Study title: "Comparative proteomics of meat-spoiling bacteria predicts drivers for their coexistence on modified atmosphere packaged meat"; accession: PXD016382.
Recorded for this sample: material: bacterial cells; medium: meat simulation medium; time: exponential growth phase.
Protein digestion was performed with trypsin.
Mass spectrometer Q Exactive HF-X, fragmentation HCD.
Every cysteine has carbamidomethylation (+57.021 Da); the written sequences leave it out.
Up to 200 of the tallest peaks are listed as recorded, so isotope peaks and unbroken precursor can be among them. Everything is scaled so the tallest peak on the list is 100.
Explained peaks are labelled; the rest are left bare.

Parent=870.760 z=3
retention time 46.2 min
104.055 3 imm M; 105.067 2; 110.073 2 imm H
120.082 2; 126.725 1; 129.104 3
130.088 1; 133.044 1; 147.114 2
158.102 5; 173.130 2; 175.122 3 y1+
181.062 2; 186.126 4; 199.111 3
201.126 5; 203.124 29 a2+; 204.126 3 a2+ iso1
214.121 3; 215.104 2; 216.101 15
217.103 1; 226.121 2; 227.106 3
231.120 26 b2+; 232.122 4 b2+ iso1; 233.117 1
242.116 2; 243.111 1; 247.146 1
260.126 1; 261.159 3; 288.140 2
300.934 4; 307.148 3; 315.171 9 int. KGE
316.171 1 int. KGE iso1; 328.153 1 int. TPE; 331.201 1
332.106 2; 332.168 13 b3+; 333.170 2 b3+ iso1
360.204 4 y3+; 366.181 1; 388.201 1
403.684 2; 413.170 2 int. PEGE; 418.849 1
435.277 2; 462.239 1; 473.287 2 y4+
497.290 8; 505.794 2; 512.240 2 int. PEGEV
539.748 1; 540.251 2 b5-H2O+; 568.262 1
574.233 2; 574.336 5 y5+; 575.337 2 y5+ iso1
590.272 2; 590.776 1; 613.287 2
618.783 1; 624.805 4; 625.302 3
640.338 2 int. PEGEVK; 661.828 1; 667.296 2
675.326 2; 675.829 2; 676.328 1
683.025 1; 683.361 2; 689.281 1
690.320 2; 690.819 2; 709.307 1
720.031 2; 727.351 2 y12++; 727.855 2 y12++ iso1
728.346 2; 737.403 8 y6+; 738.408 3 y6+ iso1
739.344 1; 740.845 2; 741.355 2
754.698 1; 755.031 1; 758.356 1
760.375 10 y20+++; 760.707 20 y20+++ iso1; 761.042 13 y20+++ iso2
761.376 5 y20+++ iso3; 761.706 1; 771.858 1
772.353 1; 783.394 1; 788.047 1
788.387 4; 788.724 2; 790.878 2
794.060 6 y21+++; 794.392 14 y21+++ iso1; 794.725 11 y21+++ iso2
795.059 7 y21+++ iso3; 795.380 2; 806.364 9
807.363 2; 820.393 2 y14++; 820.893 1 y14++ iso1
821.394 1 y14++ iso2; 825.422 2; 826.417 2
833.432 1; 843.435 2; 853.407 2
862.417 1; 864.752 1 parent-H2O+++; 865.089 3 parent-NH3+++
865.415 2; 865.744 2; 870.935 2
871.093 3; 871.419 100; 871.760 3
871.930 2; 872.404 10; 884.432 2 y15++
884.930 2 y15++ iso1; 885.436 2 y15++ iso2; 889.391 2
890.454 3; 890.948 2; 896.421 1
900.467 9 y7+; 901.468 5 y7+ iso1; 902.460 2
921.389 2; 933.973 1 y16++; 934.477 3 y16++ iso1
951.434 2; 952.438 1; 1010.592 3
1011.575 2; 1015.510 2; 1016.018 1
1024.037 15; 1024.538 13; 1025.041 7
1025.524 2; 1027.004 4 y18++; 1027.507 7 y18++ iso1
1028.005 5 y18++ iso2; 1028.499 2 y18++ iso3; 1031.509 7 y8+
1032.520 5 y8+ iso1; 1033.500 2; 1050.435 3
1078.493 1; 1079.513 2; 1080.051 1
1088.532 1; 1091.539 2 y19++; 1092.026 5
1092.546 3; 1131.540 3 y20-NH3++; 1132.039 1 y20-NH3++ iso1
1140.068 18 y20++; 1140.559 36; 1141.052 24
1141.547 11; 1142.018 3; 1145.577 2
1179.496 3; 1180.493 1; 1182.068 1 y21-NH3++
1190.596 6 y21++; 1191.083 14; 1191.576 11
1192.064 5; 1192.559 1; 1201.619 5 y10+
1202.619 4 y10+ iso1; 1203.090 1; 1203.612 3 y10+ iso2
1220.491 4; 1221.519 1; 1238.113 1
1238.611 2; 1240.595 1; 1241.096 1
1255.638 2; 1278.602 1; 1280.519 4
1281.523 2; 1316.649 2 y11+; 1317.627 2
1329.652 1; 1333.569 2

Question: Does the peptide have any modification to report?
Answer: No, none to report.

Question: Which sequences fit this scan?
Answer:
- MVTPEGEVKGEHDGLMYYTIGQR [very high, 99%]